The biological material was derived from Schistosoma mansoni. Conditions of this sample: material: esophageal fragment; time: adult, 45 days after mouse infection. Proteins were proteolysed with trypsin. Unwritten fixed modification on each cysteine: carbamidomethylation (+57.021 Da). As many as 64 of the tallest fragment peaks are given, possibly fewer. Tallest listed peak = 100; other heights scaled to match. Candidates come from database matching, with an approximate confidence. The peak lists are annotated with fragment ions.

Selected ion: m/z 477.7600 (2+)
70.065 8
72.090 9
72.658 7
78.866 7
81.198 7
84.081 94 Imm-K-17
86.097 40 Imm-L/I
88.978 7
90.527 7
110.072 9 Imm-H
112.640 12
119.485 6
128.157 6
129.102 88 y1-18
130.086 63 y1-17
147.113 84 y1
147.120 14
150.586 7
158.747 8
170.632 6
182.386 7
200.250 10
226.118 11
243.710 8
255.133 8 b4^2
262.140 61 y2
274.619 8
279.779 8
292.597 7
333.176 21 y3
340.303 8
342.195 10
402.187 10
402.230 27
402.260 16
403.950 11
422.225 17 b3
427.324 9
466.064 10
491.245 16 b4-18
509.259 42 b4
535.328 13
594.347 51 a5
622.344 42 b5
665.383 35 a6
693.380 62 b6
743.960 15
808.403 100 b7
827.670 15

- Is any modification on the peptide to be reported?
  None to report.

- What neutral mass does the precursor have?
  953.505 Da, calculated as (m/z − 1.00728) × 2.

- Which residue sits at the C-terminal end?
  Lysine [K].

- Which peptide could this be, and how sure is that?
  - RQHSLADK - near certain, 99%